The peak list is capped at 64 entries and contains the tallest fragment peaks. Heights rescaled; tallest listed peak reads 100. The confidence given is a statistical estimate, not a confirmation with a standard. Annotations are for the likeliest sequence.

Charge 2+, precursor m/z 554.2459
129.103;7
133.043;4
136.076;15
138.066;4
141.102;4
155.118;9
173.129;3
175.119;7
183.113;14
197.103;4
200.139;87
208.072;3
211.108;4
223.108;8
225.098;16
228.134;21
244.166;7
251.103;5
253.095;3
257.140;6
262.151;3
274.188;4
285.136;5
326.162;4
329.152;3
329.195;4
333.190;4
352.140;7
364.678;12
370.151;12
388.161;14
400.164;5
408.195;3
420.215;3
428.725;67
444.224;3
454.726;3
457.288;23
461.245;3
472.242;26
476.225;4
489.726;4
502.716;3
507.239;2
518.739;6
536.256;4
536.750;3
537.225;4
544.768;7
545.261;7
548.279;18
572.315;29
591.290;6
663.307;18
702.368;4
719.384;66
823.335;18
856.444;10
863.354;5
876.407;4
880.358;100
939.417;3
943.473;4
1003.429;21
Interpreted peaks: 175.119 y1 +R | 262.151 y2 +S | 333.190 y3 +A | 461.245 y4 +Q | 548.279 y5 +S | 663.307 y6 +D | 823.335 y7 +C[+57.0215] | 880.358 y8 +G | 228.134 b2 +NL | 444.224 y4-NH3 | 211.108 b2-NH3 | 200.139 a2 | 133.043 imm. C(cam)
Leading candidate: NLGC[+57.0215]DSQASR
Match confidence: confident
Alternative assignments: none close
Mods: carbamidomethylation on C4; Calculated monoisotopic mass: 1106.4775 Da; Matched intensity: 37%; Organism: Dicentrarchus labrax; Stretches of unproven order: N1-L2

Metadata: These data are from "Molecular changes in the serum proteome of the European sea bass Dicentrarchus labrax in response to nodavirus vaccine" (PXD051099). The sample analysed here came from Dicentrarchus labrax. The study characterises the serum proteome of European sea bass by shotgun proteomics and compares serum from fish vaccinated against red-spotted grouper nervous necrosis nodavirus (RGNNV) with serum from unvaccinated fish. Proteolysis: trypsin. Spectra were acquired on Orbitrap Exploris 480.